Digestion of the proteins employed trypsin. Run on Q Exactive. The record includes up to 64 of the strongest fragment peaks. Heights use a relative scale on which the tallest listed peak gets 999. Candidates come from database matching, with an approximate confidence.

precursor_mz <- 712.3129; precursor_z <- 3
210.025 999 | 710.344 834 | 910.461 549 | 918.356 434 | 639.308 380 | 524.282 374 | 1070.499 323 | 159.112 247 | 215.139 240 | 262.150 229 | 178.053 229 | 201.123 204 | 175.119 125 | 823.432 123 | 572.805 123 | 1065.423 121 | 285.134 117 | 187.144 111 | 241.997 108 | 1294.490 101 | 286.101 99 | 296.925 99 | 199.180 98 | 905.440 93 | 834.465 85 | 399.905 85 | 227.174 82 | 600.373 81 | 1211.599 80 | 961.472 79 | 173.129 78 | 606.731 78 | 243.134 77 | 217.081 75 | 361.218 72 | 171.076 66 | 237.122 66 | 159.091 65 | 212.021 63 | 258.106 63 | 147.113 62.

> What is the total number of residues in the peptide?
Number of residues: 19.

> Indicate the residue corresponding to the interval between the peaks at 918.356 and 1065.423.
Between the peaks lies a gap of 147.067, matching phenylalanine (F), for which the residue mass is 147.068.

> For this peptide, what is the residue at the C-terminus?
Arginine, i.e. R.

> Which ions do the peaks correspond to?
- 175.12: y1 +R
- 262.15: y2 +S
- 361.22: y3 +V
- 524.28: y4 +Y
- 639.31: y5 +D
- 710.34: y6 +A
- 823.43: y7 +L
- 910.46: y8 +S
- 1070.50: y9 +C(+57.02)
- 285.13: b2 +FH
- 918.36: b9
- 1065.42: b10 +F
- 173.13: internal SL-CO
- 201.12: internal SL

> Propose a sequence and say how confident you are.
FHTSASGDDFC(+57.02)SLADYVSR [near certain, 99%]

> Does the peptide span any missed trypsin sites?
There are none.

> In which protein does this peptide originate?
Heat shock protein 83 (Hsp83, P02828), residues 450 to 468.

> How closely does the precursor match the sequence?
Calc. m/z 712.3093, error +5.0 ppm.

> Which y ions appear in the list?
y1, y2, y3, y4, y5, y6, y7, y8 and y9.